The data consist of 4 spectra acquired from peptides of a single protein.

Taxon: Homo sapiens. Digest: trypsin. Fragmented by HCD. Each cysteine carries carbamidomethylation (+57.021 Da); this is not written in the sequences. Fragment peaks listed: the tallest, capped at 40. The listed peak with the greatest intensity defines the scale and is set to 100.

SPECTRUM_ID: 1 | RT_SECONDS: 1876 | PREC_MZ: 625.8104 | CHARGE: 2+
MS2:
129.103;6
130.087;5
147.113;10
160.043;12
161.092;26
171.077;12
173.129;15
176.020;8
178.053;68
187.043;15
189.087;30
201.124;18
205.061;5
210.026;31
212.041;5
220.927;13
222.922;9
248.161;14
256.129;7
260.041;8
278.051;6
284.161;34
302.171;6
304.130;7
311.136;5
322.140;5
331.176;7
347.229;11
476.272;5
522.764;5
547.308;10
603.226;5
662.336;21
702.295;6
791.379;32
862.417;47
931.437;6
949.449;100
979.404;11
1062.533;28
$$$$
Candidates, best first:
1. TSLSAEDAEVTK | 99%
Peak annotations: 147.113 is y1; 248.161 is y2; 347.229 is y3; 476.272 is y4; 547.308 is y5; 662.336 is y6; 791.379 is y7; 862.417 is y8; 949.449 is y9; 1062.533 is y10; 189.087 is b2; 302.171 is b3; 129.103 is y1-H2O; 130.087 is y1-NH3; 931.437 is y9-H2O; 522.764 is y10-H2O(2+); 171.077 is b2-H2O; 284.161 is b3-H2O; 161.092 is a2; 173.129 is internal SL-CO; 201.124 is internal SL

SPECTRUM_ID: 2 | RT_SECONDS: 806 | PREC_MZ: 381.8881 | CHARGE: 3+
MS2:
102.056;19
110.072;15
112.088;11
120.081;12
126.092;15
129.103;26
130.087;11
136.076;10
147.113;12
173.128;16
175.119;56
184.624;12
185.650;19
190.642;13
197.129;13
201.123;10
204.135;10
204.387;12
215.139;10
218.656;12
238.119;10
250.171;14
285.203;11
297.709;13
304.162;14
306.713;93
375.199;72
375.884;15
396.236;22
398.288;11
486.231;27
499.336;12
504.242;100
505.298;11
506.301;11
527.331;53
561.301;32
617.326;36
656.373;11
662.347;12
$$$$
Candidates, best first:
1. RKIEIEAER | 99%
Peak annotations: 175.119 is y1; 304.162 is y2; 375.199 is y3; 504.242 is y4; 617.326 is y5; 285.203 is b2; 398.288 is b3; 527.331 is b4; 486.231 is y4-H2O; 190.642 is b3-H2O(2+); 499.336 is a4; 375.884 is precursor-H2O(3+); 102.056 is imm E; 112.088 is imm R-NH3

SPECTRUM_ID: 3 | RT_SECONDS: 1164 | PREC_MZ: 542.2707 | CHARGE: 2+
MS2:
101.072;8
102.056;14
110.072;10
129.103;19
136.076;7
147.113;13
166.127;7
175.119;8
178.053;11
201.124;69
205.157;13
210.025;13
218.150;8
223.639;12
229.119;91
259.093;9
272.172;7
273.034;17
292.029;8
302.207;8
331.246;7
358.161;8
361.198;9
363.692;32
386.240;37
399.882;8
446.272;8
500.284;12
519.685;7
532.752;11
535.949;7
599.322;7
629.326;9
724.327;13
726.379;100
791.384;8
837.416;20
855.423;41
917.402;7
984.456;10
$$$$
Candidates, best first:
1. VEEPENPAAK | 99%
Peak annotations: 147.113 is y1; 218.150 is y2; 386.240 is y4; 500.284 is y5; 629.326 is y6; 726.379 is y7; 363.692 is y7(2+); 855.423 is y8; 984.456 is y9; 229.119 is b2; 358.161 is b3; 129.103 is y1-H2O; 837.416 is y8-H2O; 201.124 is a2; 259.093 is internal EE; 102.056 is imm E

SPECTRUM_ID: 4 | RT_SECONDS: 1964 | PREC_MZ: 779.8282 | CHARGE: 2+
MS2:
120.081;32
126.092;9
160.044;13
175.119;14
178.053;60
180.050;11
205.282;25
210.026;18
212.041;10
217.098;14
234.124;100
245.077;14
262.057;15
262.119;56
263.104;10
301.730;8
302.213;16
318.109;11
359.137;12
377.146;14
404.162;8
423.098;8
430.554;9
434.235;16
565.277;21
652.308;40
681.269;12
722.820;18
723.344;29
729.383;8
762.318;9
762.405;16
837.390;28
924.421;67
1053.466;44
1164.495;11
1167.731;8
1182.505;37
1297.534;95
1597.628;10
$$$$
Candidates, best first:
1. NFDEESNASMSTAR | 99%
Peak annotations: 175.119 is y1; 434.235 is y4; 565.277 is y5; 652.308 is y6; 723.344 is y7; 837.390 is y8; 924.421 is y9; 1053.466 is y10; 1182.505 is y11; 1297.534 is y12; 262.119 is b2; 377.146 is b3; 1164.495 is y11-H2O; 359.137 is b3-H2O; 234.124 is a2; 245.077 is internal DE; 263.104 is internal FD; 404.162 is internal NASM; 120.081 is imm F

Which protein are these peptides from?
Chromodomain-helicase-DNA-binding protein 7 (CHD7, Q9P2D1).